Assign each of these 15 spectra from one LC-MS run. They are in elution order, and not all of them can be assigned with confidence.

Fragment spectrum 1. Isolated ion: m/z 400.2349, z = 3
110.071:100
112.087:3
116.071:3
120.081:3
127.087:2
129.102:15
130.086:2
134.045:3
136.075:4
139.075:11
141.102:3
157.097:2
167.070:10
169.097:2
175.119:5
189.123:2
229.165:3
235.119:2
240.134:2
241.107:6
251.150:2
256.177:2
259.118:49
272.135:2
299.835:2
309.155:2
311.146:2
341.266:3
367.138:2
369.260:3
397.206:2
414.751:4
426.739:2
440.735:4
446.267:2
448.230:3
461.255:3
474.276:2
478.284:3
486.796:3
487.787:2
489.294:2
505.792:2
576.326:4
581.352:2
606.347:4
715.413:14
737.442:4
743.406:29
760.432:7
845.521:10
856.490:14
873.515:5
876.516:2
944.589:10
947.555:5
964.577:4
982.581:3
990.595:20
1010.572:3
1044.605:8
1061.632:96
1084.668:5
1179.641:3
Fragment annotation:
* 110.071 = immonium H
* 112.087 = immonium R-NH3
* 141.102 = internal PA-CO
* 169.097 = internal PA
* 189.123 = y2
* 235.119 = b2
* 251.150 = internal HL
* 440.735 = b8-NH3++
* 474.276 = y9-NH3++
* 505.792 = b9++
* 737.442 = y7
* 743.406 = b7-NH3
* 760.432 = b7
* 876.516 = y8-NH3
* 947.555 = y9-NH3
* 964.577 = y9
* 982.581 = a9
* 1010.572 = b9
* 1044.605 = y10-NH3
* 1061.632 = y10
Match: HPARAARHLVA
Match probability: 95%

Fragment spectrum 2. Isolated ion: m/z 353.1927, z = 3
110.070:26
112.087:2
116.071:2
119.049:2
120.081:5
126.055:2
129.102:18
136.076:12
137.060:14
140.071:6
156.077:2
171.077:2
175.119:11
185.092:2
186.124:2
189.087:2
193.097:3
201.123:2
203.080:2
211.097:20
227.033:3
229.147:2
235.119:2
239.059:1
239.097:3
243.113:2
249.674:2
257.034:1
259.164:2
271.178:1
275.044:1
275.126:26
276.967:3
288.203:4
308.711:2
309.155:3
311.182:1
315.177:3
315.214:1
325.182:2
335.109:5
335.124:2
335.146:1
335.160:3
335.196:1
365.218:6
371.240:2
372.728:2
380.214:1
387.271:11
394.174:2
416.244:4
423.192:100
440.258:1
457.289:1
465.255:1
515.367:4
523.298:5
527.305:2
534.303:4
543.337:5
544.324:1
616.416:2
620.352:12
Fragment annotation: none
Match: unknown

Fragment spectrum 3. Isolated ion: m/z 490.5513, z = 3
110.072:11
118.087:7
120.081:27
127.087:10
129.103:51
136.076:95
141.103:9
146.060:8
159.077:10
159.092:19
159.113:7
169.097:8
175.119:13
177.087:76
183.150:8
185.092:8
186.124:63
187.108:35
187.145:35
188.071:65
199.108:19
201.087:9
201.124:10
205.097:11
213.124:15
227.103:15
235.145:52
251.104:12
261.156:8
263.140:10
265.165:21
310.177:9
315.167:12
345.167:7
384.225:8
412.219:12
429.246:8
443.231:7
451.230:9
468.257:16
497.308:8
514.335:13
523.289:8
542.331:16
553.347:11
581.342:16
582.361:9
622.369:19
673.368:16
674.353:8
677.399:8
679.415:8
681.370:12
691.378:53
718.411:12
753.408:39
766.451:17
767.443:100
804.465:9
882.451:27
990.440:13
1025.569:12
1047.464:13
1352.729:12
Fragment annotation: none
Match: no peptide assigned

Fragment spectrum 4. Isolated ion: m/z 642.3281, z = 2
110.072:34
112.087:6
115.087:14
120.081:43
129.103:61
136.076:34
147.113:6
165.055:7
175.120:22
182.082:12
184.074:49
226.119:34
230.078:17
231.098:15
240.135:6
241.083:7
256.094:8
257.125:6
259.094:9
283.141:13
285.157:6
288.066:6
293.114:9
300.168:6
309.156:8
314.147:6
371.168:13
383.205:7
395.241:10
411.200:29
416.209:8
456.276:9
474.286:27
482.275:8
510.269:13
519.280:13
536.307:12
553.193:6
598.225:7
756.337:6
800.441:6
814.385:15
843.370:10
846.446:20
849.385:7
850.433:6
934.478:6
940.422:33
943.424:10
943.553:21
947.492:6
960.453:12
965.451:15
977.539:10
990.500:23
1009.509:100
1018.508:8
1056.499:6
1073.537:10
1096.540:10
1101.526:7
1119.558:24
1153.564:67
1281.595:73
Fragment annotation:
* 112.087 = immonium R-NH3
* 120.081 = immonium F
* 175.120 = y1
* 849.385 = b7
* 1018.508 = y8-NH3
* 1119.558 = y9-NH3
Match: FTSQRDNIFR
Match probability: 35%

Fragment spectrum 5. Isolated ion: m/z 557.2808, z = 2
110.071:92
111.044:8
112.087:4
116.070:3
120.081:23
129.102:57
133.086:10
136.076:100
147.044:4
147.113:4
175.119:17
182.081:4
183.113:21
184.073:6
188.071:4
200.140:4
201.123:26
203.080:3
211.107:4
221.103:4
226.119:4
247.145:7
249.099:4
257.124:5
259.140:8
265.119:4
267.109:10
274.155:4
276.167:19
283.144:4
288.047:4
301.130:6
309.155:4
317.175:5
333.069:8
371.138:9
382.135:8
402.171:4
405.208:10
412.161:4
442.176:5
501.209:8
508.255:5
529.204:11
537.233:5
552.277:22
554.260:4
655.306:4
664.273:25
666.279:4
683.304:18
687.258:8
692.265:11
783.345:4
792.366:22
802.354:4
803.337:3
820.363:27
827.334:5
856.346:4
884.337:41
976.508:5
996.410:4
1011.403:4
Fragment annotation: none
Match: unassigned

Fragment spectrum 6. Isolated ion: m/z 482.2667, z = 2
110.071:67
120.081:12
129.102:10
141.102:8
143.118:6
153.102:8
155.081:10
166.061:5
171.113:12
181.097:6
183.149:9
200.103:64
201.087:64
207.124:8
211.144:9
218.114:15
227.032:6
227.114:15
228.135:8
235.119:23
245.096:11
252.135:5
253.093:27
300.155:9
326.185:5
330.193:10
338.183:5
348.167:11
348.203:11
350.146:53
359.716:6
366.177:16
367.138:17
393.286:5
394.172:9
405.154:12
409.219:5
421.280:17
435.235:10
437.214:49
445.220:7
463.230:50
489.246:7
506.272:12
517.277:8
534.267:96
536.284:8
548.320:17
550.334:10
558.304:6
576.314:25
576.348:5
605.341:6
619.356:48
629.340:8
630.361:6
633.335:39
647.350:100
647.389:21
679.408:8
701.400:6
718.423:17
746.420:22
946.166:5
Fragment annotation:
* 110.071 = immonium H
* 183.149 = a2
* 200.103 = y2-H2O
* 201.087 = y2-NH3
* 211.144 = b2
* 218.114 = y2
* 300.155 = y3-NH3
* 330.193 = b3-H2O
* 348.203 = b3
* 350.146 = internal PHD
* 366.177 = internal HDL
* 435.235 = a4
* 437.214 = internal HDLA
* 445.220 = b4-H2O
* 463.230 = b4
* 534.267 = internal PHDLA
* 548.320 = a5
* 558.304 = b5-H2O
* 576.314 = b5
* 619.356 = a6
* 629.340 = b6-H2O
* 633.335 = internal PHDLAV
* 647.350 = b6
* 718.423 = a7
* 746.420 = b7
Match: LPHDLAVQA
Match probability: 95%

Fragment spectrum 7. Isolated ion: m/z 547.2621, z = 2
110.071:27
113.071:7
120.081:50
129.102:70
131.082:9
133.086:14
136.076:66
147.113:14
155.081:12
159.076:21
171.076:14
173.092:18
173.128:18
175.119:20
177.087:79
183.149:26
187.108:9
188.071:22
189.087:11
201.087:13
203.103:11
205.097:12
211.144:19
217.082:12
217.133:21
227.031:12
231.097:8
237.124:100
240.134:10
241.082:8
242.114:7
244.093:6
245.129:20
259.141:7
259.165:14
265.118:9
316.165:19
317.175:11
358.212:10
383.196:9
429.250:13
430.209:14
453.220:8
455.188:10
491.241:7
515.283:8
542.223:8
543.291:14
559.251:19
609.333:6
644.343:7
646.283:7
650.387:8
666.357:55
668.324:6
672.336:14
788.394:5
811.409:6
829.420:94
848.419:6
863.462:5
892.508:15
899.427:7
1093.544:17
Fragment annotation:
* 120.081 = immonium F
* 159.076 = y2-H2O
* 177.087 = y2
* 183.149 = a2
* 211.144 = b2
* 316.165 = internal PFA
* 358.212 = b3
* 429.250 = b4
* 430.209 = internal PFAN
* 543.291 = b5
* 559.251 = internal PFANE
* 644.343 = a6
* 646.283 = internal PFANES
* 672.336 = b6
* 899.427 = b9-H2O
Match: LPFANESGTSA
Match probability: 95%

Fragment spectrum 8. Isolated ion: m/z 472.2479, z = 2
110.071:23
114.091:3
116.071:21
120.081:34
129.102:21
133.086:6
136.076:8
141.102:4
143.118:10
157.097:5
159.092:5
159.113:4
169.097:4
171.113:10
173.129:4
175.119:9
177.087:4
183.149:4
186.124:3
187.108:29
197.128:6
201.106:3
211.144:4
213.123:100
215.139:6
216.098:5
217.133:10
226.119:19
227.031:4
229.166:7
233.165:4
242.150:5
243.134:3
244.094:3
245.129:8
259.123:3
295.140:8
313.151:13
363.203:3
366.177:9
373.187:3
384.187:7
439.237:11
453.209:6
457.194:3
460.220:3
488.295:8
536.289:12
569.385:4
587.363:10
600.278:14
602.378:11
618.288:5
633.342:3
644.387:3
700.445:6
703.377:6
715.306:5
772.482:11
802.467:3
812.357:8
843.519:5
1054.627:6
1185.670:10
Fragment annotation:
* 116.071 = y1
* 120.081 = immonium F
* 213.123 = y2
* 217.133 = a2
* 245.129 = b2
* 295.140 = internal PQS-H2O
* 313.151 = internal PQS
* 373.187 = b3
* 384.187 = internal PQSA
* 460.220 = b4
* 600.278 = b6-H2O
* 618.288 = b6
Match: FPQSASLPP
Match probability: 95%

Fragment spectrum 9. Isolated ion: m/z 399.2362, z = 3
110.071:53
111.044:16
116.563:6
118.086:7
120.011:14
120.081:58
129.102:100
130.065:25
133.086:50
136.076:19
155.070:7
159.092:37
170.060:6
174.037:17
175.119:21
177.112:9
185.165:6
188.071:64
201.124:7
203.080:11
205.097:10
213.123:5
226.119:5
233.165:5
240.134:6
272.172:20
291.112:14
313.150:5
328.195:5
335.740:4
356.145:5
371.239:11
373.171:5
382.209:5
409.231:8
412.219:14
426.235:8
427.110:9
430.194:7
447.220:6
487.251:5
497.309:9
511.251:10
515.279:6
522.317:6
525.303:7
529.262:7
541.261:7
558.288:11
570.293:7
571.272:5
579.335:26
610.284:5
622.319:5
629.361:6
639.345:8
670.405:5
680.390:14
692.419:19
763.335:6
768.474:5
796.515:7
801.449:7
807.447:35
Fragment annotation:
* 110.071 = immonium H
* 120.081 = immonium F
* 175.119 = y1
* 233.165 = a2
* 272.172 = y2
* 409.231 = y3
* 487.251 = b4-NH3
* 522.317 = y4
* 579.335 = y5
* 692.419 = y6
* 807.447 = y7
Match: LFKDLGLHPR
Match probability: 99%

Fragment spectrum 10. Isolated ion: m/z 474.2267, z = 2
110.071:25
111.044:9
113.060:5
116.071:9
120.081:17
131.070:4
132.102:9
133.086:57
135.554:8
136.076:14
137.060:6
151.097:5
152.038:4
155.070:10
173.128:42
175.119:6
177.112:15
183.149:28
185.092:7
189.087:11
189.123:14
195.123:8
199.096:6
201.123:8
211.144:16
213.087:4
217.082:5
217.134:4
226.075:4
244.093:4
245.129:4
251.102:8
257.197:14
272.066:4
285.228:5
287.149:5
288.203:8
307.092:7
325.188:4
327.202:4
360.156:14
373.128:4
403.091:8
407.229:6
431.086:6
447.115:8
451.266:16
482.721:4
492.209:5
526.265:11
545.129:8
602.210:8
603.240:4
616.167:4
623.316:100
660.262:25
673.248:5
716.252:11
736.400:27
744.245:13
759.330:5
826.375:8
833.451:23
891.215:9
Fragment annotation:
* 120.081 = immonium F
* 185.092 = a2
* 189.123 = y2
* 213.087 = b2
* 327.202 = y4-H2O
* 360.156 = b3
* 603.240 = b5
* 660.262 = b6
* 759.330 = b7
Match: DPFDQGVVA
Match probability: 80%

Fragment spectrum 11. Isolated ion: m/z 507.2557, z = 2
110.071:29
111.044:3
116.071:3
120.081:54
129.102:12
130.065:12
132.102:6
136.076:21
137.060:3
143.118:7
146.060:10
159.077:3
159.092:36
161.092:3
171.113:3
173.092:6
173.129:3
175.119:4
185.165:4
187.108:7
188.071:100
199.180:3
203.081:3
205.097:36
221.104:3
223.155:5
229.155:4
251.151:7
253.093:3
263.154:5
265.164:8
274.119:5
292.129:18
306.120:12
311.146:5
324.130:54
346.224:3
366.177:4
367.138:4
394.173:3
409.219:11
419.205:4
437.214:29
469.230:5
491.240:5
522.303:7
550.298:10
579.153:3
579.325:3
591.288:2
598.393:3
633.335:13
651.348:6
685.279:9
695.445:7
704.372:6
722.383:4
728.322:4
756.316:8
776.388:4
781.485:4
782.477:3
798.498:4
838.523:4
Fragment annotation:
* 110.071 = immonium H
* 159.077 = a2
* 159.092 = immonium W
* 205.097 = y1
* 274.119 = y2-H2O
* 292.129 = y2
* 306.120 = b3-H2O
* 324.130 = b3
* 366.177 = internal DHL
* 409.219 = a4
* 419.205 = b4-H2O
* 437.214 = b4
* 522.303 = a5
* 550.298 = b5
* 633.335 = b6-H2O
* 651.348 = b6
* 704.372 = b7-H2O
* 722.383 = b7
Match: ADHLLTASW
Match probability: 98%

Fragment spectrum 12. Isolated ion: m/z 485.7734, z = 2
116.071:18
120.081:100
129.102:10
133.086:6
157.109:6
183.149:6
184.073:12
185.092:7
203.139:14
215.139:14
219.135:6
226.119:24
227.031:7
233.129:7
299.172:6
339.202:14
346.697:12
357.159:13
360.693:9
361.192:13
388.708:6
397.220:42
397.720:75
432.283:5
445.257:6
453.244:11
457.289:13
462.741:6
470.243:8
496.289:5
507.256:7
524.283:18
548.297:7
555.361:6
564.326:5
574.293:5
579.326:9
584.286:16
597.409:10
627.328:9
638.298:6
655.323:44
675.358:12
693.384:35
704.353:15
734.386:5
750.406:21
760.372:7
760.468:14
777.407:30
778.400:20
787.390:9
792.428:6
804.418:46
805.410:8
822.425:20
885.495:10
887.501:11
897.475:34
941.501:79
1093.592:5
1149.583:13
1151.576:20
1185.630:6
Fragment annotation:
* 203.139 = y2
* 357.159 = b3
* 470.243 = b4
* 584.286 = b5
* 627.328 = a6
* 638.298 = b6-NH3
* 655.323 = b6
Match: MPQLNAIIA
Match probability: 90%

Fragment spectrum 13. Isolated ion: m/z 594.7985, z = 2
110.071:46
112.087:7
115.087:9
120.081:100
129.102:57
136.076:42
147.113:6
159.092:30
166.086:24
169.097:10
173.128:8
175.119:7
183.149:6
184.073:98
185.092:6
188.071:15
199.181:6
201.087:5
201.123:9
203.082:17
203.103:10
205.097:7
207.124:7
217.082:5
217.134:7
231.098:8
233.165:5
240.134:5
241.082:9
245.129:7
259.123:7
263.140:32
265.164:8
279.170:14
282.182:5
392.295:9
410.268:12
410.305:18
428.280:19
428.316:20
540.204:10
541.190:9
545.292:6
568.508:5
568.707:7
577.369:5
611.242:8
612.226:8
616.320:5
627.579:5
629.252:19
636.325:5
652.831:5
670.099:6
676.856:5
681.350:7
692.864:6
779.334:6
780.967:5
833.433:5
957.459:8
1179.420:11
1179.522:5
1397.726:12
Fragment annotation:
* 120.081 = immonium F
* 166.086 = y1
* 240.134 = internal APA
* 241.082 = b2-NH3
* 279.170 = y2
* 282.182 = internal PAI
* 540.204 = b5-H2O
* 541.190 = b5-NH3
* 611.242 = b6-H2O
* 612.226 = b6-NH3
* 629.252 = b6
* 779.334 = b8-H2O
Match: QEQGDAPAILF
Match probability: 90%

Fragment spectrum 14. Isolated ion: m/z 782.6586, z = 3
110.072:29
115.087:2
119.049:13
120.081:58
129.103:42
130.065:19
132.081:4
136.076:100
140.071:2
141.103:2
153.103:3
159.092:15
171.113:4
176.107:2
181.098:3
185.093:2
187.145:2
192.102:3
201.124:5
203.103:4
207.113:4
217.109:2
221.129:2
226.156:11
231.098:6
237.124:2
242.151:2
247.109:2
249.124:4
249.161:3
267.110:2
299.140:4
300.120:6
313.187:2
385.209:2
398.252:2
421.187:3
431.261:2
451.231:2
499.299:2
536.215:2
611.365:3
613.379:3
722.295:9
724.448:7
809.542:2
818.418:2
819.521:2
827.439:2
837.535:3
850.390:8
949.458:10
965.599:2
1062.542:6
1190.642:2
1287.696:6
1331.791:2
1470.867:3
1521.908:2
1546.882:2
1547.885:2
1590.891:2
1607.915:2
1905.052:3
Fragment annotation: none
Match: unassigned

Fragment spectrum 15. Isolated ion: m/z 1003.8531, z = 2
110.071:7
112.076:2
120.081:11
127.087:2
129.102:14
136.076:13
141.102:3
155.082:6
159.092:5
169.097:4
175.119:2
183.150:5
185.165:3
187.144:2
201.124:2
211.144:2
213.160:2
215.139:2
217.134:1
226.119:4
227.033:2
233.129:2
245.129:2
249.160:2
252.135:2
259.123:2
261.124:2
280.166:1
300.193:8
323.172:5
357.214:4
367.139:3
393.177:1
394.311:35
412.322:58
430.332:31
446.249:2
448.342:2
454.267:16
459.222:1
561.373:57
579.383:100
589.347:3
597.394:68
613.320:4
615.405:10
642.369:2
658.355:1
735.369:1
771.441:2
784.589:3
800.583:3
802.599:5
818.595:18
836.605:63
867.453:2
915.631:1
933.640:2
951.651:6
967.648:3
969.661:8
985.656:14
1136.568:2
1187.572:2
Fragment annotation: none
Match: no reliable match

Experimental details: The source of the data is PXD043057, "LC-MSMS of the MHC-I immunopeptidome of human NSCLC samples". The sample was prepared from Homo sapiens. Digestion enzyme: none used. MS instrument: orbitrap.